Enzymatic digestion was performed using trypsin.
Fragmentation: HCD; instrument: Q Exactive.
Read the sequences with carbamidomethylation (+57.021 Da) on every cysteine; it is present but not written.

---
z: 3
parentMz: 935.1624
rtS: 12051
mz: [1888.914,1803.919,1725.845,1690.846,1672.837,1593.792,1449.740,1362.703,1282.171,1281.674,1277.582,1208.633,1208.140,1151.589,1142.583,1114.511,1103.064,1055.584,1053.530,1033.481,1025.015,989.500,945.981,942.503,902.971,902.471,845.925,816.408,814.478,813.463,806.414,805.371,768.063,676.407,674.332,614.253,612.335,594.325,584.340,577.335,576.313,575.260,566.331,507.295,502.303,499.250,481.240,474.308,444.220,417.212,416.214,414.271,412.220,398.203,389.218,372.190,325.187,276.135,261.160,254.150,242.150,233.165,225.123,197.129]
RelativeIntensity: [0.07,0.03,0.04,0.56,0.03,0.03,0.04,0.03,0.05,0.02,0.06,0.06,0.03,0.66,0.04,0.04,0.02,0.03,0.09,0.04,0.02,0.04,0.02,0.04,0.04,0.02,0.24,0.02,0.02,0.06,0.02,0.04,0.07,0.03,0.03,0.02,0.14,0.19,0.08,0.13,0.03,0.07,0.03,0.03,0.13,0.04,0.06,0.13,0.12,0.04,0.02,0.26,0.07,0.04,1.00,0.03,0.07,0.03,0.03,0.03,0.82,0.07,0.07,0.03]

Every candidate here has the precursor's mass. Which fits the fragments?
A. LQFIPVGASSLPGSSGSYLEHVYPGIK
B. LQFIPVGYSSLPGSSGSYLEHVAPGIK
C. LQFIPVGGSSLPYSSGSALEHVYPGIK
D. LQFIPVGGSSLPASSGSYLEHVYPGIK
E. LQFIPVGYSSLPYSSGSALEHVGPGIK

Answer: A
Matched ions (b and y): 24 for A, 10 for B, 15 for C, 17 for D and 10 for E.

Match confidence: 0.99
Peak identities:
197.129 internal-PV
225.123 b2-NH3
233.165 internal-FI-CO
242.150 b2
254.150 internal-PVG
261.160 internal-FI
276.135 internal-QF
325.187 internal-PVGA
372.190 b3-NH3
389.218 b3
412.220 internal-PVGAS
414.271 y4
417.212 internal-VYPG
474.308 a4
499.250 internal-PVGASS
502.303 b4
577.335 y5
676.407 y6
813.463 y7
845.925 y16(2+)
902.471 y17(2+)
902.971 y17(2+) M+1
942.503 y8
945.981 y18(2+)
989.500 y19(2+)
1025.015 y20(2+)
1053.530 y21(2+)
1055.584 y9
1103.064 y22(2+)
1142.583 y23-H2O(2+)
1151.589 y23(2+)
1208.140 y24(2+)
1208.633 y24(2+) M+1
1281.674 y25(2+)
1282.171 y25(2+) M+1
1362.703 y12
1449.740 y13
1593.792 y15
1672.837 y16-H2O
1690.846 y16
1803.919 y17